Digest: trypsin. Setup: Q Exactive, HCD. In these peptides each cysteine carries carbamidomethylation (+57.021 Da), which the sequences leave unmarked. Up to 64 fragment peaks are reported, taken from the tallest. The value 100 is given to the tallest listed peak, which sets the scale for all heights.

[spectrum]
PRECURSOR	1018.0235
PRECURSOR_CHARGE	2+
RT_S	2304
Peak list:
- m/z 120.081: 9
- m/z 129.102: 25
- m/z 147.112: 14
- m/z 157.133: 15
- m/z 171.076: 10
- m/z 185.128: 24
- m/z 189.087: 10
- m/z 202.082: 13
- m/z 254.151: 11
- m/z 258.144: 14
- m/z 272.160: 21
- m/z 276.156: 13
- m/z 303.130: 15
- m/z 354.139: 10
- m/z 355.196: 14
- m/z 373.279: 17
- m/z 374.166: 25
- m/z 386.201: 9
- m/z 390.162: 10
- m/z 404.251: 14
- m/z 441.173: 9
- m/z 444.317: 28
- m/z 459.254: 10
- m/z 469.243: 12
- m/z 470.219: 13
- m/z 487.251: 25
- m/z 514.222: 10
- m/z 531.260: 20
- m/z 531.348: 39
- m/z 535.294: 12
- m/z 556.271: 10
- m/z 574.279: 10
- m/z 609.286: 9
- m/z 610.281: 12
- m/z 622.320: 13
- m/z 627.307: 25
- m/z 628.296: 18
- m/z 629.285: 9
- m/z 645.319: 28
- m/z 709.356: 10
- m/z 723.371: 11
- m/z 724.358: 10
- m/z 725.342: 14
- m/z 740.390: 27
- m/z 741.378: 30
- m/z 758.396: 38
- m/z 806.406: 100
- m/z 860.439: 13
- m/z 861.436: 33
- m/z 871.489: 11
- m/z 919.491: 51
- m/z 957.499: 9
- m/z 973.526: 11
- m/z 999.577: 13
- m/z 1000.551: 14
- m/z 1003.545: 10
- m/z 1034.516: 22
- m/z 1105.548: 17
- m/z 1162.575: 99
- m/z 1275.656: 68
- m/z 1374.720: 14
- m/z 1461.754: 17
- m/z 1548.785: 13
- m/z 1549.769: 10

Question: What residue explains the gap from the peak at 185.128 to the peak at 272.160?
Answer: They sit 87.032 apart, and that matches serine (S) (residue mass 87.032).

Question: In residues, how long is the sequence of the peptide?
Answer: Peptide length = 20 residues.

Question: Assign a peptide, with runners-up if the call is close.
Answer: {"LASTNSSVLGADLPSSMKEK": 0.99}

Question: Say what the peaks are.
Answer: y1-18 = 129.102; y1 = 147.112; a2 = 157.133; internal ST-18 = 171.076; b2 = 185.128; internal ST = 189.087; internal NS = 202.082; b3-18 = 254.151; y2-18 = 258.144; b3 = 272.160; y2 = 276.156; internal STN = 303.130; b4-18 = 355.196; internal ASTN = 374.166; internal STNS = 390.162; y3 = 404.251; a5 = 459.254; b5-18 = 469.243; b5-17 = 470.219; b5 = 487.251; internal PSSMK = 531.260; y4 = 535.294; b6-18 = 556.271; b6 = 574.279; y5 = 622.320; y6 = 709.356; y7 = 806.406; y8 = 919.491; y9 = 1034.516; y10 = 1105.548; y11 = 1162.575; y12 = 1275.656; y13 = 1374.720; y14 = 1461.754; y15 = 1548.785

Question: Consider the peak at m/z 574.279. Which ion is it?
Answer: m/z 574.279 is due to b6, that is, the first 6 residues (LASTNS), charge 1+.

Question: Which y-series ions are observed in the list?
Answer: y1, y2, y3, y4, y5, y6, y7, y8, y9, y10, y11, y12, y13, y14 and y15.

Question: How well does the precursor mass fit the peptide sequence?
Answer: The m/z should be 1018.0224 in theory, so the error is +1.0 ppm.

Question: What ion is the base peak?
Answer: m/z 806.406 is due to y7, that is, the last 7 residues (PSSMKEK), charge 1+.